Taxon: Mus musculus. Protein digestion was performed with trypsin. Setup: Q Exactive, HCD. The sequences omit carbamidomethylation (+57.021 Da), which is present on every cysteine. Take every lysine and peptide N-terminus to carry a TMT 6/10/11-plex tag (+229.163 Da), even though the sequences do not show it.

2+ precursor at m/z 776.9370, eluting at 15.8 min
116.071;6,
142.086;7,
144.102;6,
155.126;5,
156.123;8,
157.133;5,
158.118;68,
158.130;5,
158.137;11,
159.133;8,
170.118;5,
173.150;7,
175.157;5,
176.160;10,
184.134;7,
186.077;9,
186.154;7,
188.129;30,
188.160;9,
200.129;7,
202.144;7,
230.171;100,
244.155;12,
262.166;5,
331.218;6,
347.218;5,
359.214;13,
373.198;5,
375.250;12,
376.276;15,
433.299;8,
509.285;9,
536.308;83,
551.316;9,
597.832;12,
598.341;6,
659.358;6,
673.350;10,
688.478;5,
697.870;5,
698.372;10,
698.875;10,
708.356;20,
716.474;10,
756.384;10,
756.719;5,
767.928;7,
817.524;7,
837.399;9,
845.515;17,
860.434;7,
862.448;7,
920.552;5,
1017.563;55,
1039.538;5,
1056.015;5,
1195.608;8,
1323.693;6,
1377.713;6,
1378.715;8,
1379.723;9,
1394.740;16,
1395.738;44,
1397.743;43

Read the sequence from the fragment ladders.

Precursor neutral mass is 1551.859 Da (m/z 776.9370, charge state 2+).

The y-ion series, read from the C-terminus, with a start of 19.018 (water plus a proton):
y1 376.276: +357.258 = K(+229.16)
y2 536.308: +160.032 = C(+57.02)
y4 708.356: +172.048 = a gap that could be D + G
y5 837.399: +129.043 = E
From the last y ion to the intact peptide (MH+): 715.47 = a gap that could be E + K(+229.16), after taking off the terminal +229.16

b ladder as read from the N-terminus, with a proton (1.007) as the base:
b1 359.214: +358.207 = E with the terminal +229.16
b2 716.474: +357.260 = K(+229.16)
b3 845.515: +129.041 = E
b5 1017.563: +172.048 = a gap that could be D + G
From the last b ion to the whole peptide (MH+ - H2O): 517.29 = a gap that could be C(+57.02) + K(+229.16)

Together the steps give EKE[gap 172.048]CK, with each open stretch written as its mass.

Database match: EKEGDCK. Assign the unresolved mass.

GD weighs 172.048, for the gap of 172.048.
The whole peptide comes to 1551.854 Da, against 1551.859 measured.

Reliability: 95%
Ion assignments: 230.171 [cleaved tag], 331.218 [a1], 359.214 [b1], 376.276 [y1], 509.285 [b5^2+], 536.308 [y2], 597.832 [y6^2+], 659.358 [internal-KEGD], 688.478 [a2], 708.356 [y4], 716.474 [b2], 767.928 [p-H2O^2+], 817.524 [a3], 837.399 [y5], 845.515 [b3], 1017.563 [b5]